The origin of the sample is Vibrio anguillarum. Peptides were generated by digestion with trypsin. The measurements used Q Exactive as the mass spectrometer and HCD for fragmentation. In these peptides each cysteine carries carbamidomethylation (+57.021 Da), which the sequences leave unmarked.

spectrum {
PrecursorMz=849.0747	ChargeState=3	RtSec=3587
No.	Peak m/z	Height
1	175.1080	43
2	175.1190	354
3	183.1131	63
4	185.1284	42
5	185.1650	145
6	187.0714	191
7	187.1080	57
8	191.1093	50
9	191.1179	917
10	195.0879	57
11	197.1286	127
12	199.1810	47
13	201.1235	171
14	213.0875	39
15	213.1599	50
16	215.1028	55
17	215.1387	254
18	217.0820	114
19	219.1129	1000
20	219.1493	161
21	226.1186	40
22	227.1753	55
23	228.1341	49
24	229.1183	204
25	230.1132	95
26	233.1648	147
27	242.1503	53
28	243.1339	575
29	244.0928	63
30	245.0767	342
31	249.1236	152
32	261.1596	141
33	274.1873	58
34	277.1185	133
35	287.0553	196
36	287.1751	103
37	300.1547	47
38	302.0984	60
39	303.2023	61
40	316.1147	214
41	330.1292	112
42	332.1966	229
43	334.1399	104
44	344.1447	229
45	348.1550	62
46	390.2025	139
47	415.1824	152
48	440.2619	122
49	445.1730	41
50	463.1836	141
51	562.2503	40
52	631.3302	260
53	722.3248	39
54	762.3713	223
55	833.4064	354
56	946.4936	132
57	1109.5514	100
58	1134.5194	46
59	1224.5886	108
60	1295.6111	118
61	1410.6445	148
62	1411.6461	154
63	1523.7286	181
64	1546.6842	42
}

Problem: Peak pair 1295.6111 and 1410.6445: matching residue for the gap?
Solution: Peak-to-peak difference 115.0334; matches aspartate (D), residue mass 115.0269.

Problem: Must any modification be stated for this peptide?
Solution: The answer is no.

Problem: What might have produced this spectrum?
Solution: AFLEFADEVLDADYIAMGHYVR - very high

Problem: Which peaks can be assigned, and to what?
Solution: {"y1": 175.1190, "int IA": 185.1284, "int VL-CO": 185.1650, "int AD": 187.0714, "a2": 191.1179, "int GH": 195.0879, "int EV-CO": 201.1235, "int VL": 213.1599, "int LE-CO": 215.1387, "int DE-CO": 217.0820, "b2": 219.1129, "int EV": 229.1183, "int FL-CO": 233.1648, "int LE": 243.1339, "int DE": 245.0767, "int EF-CO": 249.1236, "int FL": 261.1596, "y2": 274.1873, "int EF": 277.1185, "int LDA": 300.1547, "int DAD": 302.0984, "int ADE": 316.1147, "b3": 332.1966, "int FAD": 334.1399, "int DEV": 344.1447, "int EFA": 348.1550, "int FLE": 390.2025, "int ADEV": 415.1824, "int EFAD": 463.1836, "y5": 631.3302, "y6": 762.3713, "y7": 833.4064, "y8": 946.4936, "y9": 1109.5514, "y10": 1224.5886, "y11": 1295.6111, "y12": 1410.6445, "y12 isotope": 1411.6461, "y13": 1523.7286}